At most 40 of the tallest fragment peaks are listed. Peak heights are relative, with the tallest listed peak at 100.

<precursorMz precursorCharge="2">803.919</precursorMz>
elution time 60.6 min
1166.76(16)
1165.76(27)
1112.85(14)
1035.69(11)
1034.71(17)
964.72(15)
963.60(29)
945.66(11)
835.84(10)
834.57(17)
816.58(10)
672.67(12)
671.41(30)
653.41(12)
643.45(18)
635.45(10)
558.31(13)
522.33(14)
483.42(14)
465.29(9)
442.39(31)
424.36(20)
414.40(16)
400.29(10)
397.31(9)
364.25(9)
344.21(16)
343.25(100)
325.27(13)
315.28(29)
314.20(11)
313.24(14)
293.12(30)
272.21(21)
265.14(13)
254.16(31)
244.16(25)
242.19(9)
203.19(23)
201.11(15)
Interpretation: VTAAVPSGASTGIYEAL
Reliability: strong
Elemental formula: C71H115N17O25 | Backbone bonds with an ion: 5 of 16 | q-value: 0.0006 | Cleavage: one end was not made by the enzyme
Assignments: 203.19 y2; 1165.76 y12; 201.11 b2; 272.21 b3; 343.25 b4; 442.39 b5; 963.60 y10-18; 254.16 b3-18; 325.27 b4-18; 424.36 b5-18; 244.16 a3; 315.28 a4; 414.40 a5; 964.72 y10-18 M+1; 1166.76 y12 M+1

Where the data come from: Organism: Arabidopsis thaliana. The sample: genotype: DCS4 overexpression (Flag tag); treatment: immunoprecipitation bait DCS4 (Flag tag). The peptides result from digestion with trypsin. Fragmentation: HCD; instrument: Orbitrap Fusion. Fragment tolerance: 0.5 m/z.